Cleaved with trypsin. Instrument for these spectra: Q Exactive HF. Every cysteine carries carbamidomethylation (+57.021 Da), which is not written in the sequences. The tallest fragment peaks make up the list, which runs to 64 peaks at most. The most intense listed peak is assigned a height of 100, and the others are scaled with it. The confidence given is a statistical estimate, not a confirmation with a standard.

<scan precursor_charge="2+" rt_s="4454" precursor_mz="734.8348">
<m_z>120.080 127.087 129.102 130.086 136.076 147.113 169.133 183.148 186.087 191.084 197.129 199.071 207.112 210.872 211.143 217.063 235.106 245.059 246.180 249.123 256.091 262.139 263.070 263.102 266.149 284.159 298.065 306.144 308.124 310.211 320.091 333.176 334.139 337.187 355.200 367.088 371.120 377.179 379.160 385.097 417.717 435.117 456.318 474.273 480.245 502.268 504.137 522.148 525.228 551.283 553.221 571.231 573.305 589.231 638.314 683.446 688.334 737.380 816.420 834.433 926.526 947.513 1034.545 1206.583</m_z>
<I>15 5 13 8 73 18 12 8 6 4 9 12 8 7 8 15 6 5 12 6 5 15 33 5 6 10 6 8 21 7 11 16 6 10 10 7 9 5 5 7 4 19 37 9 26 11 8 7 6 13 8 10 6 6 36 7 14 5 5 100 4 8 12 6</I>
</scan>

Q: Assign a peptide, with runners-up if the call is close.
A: M(+15.99)DGDSLPVSAFADK [0.99]

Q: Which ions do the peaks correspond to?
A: 834.433 = y8; 638.314 = y6; 263.070 = b2; 480.245 = y4; 435.117 = b4; 147.113 = y1; 333.176 = y3; 262.139 = y2; 120.080 = immonium F; 129.102 = y1-H2O; 551.283 = y5; 199.071 = b2-CH4SO; 169.133 = internal PV-CO; 1034.545 = y10; 320.091 = b3; 502.268 = internal PVSAF; 355.200 = internal PVSA; 284.159 = internal PVS; 571.231 = b6-CH4SO; 371.120 = b4-CH4SO; 197.129 = internal PV; 130.086 = y1-NH3; 504.137 = b5-H2O; 306.144 = internal SAF; 211.143 = internal LP; 947.513 = y9; 183.148 = internal LP-CO; 522.148 = b5; 310.211 = internal LPV; 266.149 = internal PVS-H2O; 334.139 = internal FAD; 573.305 = internal PVSAFA; 256.091 = b3-CH4SO; 816.420 = y8-H2O; 245.059 = b2-H2O; 377.179 = internal SAFA; 737.380 = y7; 417.717 = y8^2